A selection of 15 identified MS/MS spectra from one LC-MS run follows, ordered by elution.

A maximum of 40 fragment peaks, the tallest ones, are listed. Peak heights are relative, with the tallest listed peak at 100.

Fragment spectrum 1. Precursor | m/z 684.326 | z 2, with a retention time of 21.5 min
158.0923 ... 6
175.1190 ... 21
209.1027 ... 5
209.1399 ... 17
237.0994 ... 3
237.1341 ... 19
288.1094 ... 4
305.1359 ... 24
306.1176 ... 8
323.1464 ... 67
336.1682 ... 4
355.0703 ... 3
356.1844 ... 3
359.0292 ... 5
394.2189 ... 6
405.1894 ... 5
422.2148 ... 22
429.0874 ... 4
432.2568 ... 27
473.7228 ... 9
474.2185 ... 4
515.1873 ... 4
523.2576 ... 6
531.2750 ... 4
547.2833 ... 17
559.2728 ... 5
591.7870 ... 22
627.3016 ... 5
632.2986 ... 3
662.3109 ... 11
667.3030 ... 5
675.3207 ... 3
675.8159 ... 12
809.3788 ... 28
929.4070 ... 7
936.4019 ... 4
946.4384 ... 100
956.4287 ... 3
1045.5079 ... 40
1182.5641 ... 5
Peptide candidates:
1) NAHVHFDDKER, confident, 99%
Calculated mass: 1366.6378 Da
Residues whose order the peaks leave open: K9-E10
Ions assigned: y1 (175.12); y3 (432.26); y4 (547.28); y5 (662.31); y6 (809.38); y6^2 (405.19); y7 (946.44); y7^2 (473.72); y8 (1045.51); y8^2 (523.26); y9 (1182.56); y9^2 (591.79); y10^2 (627.30); b3 (323.15); b4 (422.21); b5 (559.27); b8 (936.40); y7-NH3 (929.41); b3-H2O (305.14); b3-NH3 (306.12); a2 (158.09); a4 (394.22); a5 (531.28); parent-H2O^2 (675.32); parent-NH3^2 (675.82); internal-AH (209.10); internal-HV-CO (209.14); internal-HV (237.13); internal-HFDD (515.19)

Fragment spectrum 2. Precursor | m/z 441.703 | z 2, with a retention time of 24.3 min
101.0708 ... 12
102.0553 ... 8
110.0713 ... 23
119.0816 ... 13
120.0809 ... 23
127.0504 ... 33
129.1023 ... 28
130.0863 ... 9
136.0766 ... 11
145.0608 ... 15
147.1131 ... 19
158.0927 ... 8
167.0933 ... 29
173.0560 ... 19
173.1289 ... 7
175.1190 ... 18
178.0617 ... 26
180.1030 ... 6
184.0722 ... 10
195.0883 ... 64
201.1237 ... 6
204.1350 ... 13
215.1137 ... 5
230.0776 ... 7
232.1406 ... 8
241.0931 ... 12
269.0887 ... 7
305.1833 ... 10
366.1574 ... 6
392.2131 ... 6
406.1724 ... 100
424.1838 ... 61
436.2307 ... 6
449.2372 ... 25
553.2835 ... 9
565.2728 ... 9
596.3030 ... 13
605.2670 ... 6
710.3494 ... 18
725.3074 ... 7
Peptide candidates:
1) GDGGFGSTGK, confident, 99%
Calculated mass: 881.3879 Da
Residues whose order the peaks leave open: G1-D2
Ions assigned: y1 (147.11); y2 (204.14); y3 (305.18); y4 (392.21); y5 (449.24); y6 (596.30); y8 (710.35); b2 (173.06); b3 (230.08); y1-H2O (129.10); y1-NH3 (130.09); b4-H2O (269.09); a2 (145.06); imm(F) (120.08)

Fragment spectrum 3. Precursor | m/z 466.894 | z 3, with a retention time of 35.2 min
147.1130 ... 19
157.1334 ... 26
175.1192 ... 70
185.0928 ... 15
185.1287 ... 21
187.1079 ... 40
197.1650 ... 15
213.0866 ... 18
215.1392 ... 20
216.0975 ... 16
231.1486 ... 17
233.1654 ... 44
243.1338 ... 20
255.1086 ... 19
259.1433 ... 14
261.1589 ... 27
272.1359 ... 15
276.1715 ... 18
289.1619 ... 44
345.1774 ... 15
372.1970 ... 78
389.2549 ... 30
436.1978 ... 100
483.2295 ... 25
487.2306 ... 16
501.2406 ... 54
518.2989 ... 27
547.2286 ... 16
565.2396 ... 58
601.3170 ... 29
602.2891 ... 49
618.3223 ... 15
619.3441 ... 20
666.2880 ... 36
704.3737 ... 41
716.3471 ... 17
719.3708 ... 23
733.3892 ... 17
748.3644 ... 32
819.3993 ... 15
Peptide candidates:
1) KFLETNTEM[Oxidation]NR, confident, 99%
Calculated mass: 1397.6609 Da
Residues whose order the peaks leave open: K1-F2
Ions assigned: y1 (175.12); y2 (289.16); y3 (436.20); y4 (565.24); y5 (666.29); b2 (276.17); b3 (389.25); b4 (518.30); b5 (619.34); b6 (733.39); y2-NH3 (272.14); y3-CH4SO (372.20); y4-CH4SO (501.24); y4-H2O (547.23); y5-CH4SO (602.29); b2-NH3 (259.14); internal-LE-CO (215.14); internal-TN (216.10); internal-FL-CO (233.17); internal-LE (243.13); internal-FL (261.16)

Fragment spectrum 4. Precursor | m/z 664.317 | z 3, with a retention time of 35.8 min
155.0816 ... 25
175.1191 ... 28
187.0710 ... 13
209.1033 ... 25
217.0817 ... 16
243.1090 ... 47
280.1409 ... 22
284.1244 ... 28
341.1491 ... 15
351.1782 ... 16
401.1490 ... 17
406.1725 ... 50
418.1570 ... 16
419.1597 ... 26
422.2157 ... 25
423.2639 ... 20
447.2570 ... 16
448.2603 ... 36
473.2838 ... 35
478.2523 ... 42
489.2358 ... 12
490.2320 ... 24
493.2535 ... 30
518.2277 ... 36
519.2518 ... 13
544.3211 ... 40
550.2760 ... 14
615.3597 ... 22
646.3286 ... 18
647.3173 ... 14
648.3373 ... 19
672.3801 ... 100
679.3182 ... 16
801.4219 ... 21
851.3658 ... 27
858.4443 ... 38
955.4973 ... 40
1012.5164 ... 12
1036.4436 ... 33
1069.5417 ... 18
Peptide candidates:
1) AHAAAAGEGDAGGPGEGAAGAAVR, confident, 99%
Calculated mass: 1989.9253 Da
Residues whose order the peaks leave open: A1-H2, G9-D10, G20-V23
Ions assigned: y1 (175.12); y5 (473.28); y6 (544.32); y7 (615.36); y8 (672.38); y9 (801.42); y10 (858.44); y11 (955.50); y11^2 (478.25); y12 (1012.52); y13 (1069.54); b2 (209.10); b3 (280.14); b4 (351.18); b5 (422.22); b6 (493.25); b7 (550.28); b8 (679.32); b10 (851.37); b13 (1036.44); internal-GP (155.08); internal-GE (187.07); internal-PGE (284.12); internal-GPGE (341.15)

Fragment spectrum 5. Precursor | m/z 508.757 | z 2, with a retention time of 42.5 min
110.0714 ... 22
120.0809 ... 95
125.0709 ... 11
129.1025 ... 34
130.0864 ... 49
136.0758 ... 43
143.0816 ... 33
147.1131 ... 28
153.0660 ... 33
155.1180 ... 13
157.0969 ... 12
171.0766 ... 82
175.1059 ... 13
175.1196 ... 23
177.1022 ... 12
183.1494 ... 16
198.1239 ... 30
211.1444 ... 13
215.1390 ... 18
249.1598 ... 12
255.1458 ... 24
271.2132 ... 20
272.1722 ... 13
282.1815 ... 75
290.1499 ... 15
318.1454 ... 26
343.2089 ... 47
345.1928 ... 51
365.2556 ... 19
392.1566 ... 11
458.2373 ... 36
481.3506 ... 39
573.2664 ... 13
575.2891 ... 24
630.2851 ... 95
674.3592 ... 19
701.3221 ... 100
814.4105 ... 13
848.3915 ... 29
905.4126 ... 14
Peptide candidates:
1) TTNNYYLK, fairly confident, 90%
Calculated mass: 1015.4975 Da
Residues whose order the peaks leave open: N3-L7
Ions assigned: y1 (147.11); y6 (814.41); y7^2 (458.24); y1-H2O (129.10); y1-NH3 (130.09); a2 (175.11); imm(Y) (136.08)

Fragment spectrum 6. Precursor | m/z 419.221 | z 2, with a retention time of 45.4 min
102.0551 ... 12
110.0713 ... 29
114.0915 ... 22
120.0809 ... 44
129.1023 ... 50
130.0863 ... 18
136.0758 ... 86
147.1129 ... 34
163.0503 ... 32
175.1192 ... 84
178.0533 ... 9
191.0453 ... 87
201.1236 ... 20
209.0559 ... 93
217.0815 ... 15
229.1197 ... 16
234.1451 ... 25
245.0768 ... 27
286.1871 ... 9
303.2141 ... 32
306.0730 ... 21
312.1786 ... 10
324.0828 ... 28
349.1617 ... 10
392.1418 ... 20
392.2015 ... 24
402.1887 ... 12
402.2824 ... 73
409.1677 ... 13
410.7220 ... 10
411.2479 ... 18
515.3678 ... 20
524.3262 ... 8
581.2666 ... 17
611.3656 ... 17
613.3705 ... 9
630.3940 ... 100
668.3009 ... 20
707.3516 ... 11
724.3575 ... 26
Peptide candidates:
1) IDEFVSK, confident, 98%
Calculated mass: 836.4280 Da
Residues whose order the peaks leave open: E3-V5
Ions assigned: y1 (147.11); y2 (234.15); y6 (724.36); b2 (229.12); y1-H2O (129.10); y1-NH3 (130.09); a2 (201.12); imm(E) (102.06); imm(F) (120.08)

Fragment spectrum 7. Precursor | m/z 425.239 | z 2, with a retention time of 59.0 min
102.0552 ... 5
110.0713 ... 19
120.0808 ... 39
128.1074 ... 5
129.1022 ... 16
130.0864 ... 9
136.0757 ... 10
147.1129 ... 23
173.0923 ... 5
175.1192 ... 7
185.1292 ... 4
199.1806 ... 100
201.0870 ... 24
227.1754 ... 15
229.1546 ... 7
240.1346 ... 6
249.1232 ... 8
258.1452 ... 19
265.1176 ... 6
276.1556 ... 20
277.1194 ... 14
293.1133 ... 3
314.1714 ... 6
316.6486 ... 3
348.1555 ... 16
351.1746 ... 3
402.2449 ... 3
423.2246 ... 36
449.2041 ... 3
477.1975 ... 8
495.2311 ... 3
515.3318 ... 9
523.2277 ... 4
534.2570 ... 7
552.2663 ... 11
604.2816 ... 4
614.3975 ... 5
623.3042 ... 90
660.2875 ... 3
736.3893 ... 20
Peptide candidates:
1) LIAEFEK, confident, 99%
Calculated mass: 848.4644 Da
Residues whose order the peaks leave open: none
Ions assigned: y1 (147.11); y2 (276.16); y3 (423.22); y4 (552.27); y5 (623.30); y6 (736.39); b2 (227.18); y1-H2O (129.10); y1-NH3 (130.09); y2-H2O (258.15); y4-H2O (534.26); a2 (199.18); internal-AE-CO (173.09); internal-IA (185.13); internal-AE (201.09); internal-EF-CO (249.12); internal-EF (277.12); internal-IAE (314.17); internal-AEF (348.16); internal-AEFE (477.20); imm(E) (102.06); imm(F) (120.08)

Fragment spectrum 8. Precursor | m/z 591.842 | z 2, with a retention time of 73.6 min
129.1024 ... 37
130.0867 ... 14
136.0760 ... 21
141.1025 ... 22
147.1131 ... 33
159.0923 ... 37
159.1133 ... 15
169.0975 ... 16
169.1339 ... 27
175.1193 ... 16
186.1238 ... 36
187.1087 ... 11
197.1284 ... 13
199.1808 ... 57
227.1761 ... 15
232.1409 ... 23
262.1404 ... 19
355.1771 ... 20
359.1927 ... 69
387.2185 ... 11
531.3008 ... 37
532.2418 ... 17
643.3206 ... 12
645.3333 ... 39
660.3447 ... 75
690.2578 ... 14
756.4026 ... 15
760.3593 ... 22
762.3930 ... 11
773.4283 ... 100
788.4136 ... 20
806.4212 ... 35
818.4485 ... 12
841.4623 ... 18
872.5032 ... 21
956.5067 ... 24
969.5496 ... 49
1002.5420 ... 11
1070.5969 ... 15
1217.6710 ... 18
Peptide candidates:
1) IIDQGLAIPDK, confident, 99%
Calculated mass: 1181.6656 Da
Residues whose order the peaks leave open: D3-I8
Ions assigned: y1 (147.11); y2 (262.14); y3 (359.19); y9 (956.51); b2 (227.18); y1-H2O (129.10); y1-NH3 (130.09); a2 (199.18)

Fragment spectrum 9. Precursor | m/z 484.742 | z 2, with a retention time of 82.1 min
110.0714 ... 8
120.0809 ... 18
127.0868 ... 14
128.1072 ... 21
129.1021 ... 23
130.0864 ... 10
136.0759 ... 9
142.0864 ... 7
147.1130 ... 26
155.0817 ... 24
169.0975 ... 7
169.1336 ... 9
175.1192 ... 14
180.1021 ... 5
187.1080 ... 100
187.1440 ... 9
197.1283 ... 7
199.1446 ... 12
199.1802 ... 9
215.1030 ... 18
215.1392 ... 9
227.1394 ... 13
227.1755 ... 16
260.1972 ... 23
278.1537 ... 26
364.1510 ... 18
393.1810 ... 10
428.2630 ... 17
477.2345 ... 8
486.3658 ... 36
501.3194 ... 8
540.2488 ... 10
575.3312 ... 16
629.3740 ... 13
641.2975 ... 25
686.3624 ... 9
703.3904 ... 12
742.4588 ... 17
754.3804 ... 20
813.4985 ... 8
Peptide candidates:
1) DVITFDMK, confident, 99%
Calculated mass: 967.4685 Da
Residues whose order the peaks leave open: D1-V2
Ions assigned: y1 (147.11); y2 (278.15); y3 (393.18); y4 (540.25); y5 (641.30); y6 (754.38); b2 (215.10); y1-H2O (129.10); y1-NH3 (130.09); a2 (187.11); internal-TFD (364.15); internal-ITFD (477.23); imm(F) (120.08)

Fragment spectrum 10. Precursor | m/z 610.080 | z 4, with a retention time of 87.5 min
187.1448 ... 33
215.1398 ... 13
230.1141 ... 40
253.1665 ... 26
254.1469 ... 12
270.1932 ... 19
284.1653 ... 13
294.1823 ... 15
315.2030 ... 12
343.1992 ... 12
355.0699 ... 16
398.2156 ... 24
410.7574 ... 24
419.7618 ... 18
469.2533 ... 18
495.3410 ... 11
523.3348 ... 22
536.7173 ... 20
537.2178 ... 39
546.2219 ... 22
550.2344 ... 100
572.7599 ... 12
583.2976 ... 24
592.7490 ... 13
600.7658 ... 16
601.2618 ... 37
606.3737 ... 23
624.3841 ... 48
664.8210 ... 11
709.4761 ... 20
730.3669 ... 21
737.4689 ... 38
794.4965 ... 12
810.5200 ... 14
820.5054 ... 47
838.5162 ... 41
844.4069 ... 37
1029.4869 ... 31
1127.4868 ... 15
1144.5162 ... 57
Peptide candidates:
1) LRPGVTLTLSAAIDGQNFNAGGHK, confident, 99%
Calculated mass: 2436.2874 Da
Residues whose order the peaks leave open: L1-R2, P3-V5, L9-A11, A12-I13, G15-Q16, G21-K24
Ions assigned: y4 (398.22); y5 (469.25); y6 (583.30); y7 (730.37); y8 (844.41); y10 (1029.49); y11 (1144.52); y11^2 (572.76); y13^2 (664.82); b2 (270.19); b5 (523.33); b6 (624.38); b7 (737.47); b8 (838.52); b8^2 (419.76); y11-NH3 (1127.49); b2-NH3 (253.17); b6-H2O (606.37); b8-H2O (820.51); b8-H2O^2 (410.76); a5 (495.34); a7 (709.48); a8 (810.52); internal-TL-CO (187.14); internal-TL (215.14); internal-SAA (230.11); internal-LSAA (343.20)

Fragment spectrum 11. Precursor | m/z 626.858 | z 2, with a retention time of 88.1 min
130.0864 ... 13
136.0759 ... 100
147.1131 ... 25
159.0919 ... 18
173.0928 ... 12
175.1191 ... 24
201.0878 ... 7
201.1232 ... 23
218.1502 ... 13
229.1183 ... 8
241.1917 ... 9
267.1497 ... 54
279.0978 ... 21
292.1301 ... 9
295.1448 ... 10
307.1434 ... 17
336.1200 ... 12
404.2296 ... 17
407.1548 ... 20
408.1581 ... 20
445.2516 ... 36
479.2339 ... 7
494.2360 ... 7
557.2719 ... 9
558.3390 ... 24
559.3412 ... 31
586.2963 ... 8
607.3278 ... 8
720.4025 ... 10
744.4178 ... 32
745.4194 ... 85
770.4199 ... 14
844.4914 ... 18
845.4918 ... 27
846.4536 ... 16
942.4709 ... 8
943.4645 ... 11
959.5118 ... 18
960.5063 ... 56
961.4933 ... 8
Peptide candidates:
1) DIQHLIILC[Carbamidomethyl]K, fairly confident, 90%
Calculated mass: 1251.7009 Da
Residues whose order the peaks leave open: D1-I2, Q3-H4
Ions assigned: y1 (147.11); y2 (307.14); b2 (229.12); b4 (494.24); b6 (720.40); y1-NH3 (130.09); a2 (201.12)

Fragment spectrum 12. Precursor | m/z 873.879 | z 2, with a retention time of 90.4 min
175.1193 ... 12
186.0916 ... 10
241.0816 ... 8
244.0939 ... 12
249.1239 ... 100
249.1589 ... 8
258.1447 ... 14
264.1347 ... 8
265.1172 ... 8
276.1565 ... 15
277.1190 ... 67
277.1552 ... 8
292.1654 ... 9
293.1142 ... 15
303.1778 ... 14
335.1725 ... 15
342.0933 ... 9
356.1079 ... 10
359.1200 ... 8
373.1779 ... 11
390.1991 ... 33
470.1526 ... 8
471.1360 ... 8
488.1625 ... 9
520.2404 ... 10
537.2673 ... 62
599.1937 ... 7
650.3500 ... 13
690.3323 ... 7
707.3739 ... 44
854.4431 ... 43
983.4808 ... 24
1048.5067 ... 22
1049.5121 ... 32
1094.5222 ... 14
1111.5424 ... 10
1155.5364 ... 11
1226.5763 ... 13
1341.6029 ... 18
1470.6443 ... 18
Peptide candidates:
1) FEEDDQEFGIFNEK, confident, 99%
Calculated mass: 1745.7421 Da
Residues whose order the peaks leave open: F1-E2, E13-K14
Ions assigned: y2 (276.16); y3 (390.20); y4 (537.27); y5 (650.35); y6 (707.37); y7 (854.44); y8 (983.48); y9 (1111.54); y10 (1226.58); y11 (1341.60); y12 (1470.64); b2 (277.12); y2-H2O (258.14); y4-NH3 (520.24); y9-NH3 (1094.52); a2 (249.12); internal-DQ (244.09); internal-DDQ (359.12); internal-EDDQ (488.16)

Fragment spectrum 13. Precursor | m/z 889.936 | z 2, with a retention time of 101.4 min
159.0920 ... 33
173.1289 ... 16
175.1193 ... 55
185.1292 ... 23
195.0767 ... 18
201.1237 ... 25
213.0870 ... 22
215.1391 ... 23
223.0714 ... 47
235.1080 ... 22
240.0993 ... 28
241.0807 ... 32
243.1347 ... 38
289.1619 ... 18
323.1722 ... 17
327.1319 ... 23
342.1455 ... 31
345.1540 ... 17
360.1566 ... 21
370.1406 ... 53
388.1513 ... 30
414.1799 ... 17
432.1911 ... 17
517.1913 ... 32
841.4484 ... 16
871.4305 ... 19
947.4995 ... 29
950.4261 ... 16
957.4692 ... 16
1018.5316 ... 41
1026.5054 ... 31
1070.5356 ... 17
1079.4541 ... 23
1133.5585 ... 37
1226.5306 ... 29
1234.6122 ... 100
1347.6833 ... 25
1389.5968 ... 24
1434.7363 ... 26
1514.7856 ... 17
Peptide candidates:
1) ALC[Carbamidomethyl]SITDASMLQAIER, fairly confident, 90%
Calculated mass: 1777.8703 Da
Residues whose order the peaks leave open: A1-L2, S9-E15
Ions assigned: y1 (175.12); y8 (947.50); y9 (1018.53); y10 (1133.56); y11 (1234.61); y12 (1347.68); y13 (1434.74); b2 (185.13); b3 (345.15); b4 (432.19); b4-H2O (414.18)

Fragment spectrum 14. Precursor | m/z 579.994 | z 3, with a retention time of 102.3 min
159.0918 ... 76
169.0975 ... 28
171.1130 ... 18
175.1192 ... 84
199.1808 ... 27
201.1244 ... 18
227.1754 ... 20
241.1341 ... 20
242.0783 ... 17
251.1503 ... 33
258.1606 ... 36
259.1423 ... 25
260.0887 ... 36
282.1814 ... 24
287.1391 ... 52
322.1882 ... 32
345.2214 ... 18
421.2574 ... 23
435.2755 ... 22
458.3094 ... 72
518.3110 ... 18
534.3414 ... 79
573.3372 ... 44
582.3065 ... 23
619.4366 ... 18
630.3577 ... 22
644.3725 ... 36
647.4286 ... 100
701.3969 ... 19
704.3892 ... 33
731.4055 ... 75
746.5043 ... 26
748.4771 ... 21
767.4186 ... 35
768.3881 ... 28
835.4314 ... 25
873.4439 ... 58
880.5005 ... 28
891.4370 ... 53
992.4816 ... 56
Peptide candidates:
1) HLGLLLVTC[Carbamidomethyl]SADGIIR, confident, 99%
Calculated mass: 1736.9607 Da
Residues whose order the peaks leave open: H1-L2, G3-L4, G13-I15
Ions assigned: y1 (175.12); y4 (458.31); y5 (573.34); y6 (644.37); y7 (731.41); y8 (891.44); y9 (992.48); b2 (251.15); b4 (421.26); b5 (534.34); b6 (647.43); internal-LG (171.11); internal-LL-CO (199.18); internal-VT (201.12); internal-LL (227.18)

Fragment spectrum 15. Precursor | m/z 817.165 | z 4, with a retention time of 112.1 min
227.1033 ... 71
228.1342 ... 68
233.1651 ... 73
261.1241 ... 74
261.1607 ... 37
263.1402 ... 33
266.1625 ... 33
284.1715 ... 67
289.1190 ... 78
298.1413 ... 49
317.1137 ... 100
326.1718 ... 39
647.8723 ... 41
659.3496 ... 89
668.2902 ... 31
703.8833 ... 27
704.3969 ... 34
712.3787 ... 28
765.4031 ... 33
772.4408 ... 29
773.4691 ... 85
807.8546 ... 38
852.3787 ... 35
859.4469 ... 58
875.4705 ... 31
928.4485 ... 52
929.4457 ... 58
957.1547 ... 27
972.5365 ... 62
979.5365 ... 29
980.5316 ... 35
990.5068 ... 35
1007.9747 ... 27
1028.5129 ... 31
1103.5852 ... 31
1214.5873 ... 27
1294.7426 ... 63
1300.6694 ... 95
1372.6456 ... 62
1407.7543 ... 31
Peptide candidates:
1) APEVLFRPDLIGEEC[Carbamidomethyl]EGLHEVLMFSIHK, fairly confident, 90%
Calculated mass: 3264.6311 Da
Residues whose order the peaks leave open: A1-E3, L5-I11, G12-E16, G17-H19, E20-V21, L22-I26, H27-K28
Ions assigned: y2 (284.17); y7 (875.47); y9 (1103.59); y17^2 (1007.97); y24^3 (957.15); b3 (298.14); b16^2 (928.45); y2-H2O (266.16)

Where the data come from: organism=Bombyx mori. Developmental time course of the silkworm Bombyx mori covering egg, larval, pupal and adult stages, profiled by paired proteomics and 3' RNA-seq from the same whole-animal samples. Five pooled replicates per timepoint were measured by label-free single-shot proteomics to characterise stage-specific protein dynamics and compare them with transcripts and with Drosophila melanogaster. Sample details: material: whole animal; time: egg, freshly laid (white); stage: egg. Proteolysis: trypsin. Fragmentation by HCD; spectra measured on Orbitrap Exploris 480.